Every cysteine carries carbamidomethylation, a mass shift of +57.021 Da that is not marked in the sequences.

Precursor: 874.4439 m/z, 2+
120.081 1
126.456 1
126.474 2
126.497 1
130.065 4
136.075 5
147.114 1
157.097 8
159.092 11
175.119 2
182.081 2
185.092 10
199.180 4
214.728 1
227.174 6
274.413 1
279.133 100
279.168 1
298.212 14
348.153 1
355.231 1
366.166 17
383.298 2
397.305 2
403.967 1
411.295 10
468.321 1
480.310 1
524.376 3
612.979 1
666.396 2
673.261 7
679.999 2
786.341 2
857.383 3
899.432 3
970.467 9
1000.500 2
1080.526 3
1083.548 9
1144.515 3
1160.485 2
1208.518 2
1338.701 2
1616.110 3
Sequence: ILALIGDEEELWSPY (99%)
Error: +0.9 ppm
Backbone bonds with an ion: 8 of 14
Protein: Mannosyl-oligosaccharide glucosidase (SMACR_02532, A0A8S8ZRW4)
Taxon: Sordaria macrospora
Precursor neutral mass: 1746.873 Da
Termini: one end was not made by the enzyme
Stretches of unproven order: G6-E10, L11-W12
Peaks accounted for: 136.075 (imm(Y)) | 157.097 (SP-CO internal) | 159.092 (imm(W)) | 182.081 (y1) | 185.092 (SP internal) | 199.180 (a2) | 227.174 (b2) | 279.133 (y2) | 298.212 (b3) | 348.153 (y3-H2O) | 355.231 (ALIG internal) | 366.166 (y3) | 383.298 (a4) | 411.295 (b4) | 524.376 (b5) | 1083.548 (b10)

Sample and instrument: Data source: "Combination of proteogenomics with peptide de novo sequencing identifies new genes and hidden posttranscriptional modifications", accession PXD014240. Sample species: Sordaria macrospora. Conditions of this sample: strain: R19027 (wild type); genotype: wild type; genome: PRJNA391581; material: mycelium; time: 7 days; medium: BMM liquid medium; method: trypsin digestion, pH 8. Enzymatic digestion was performed using trypsin.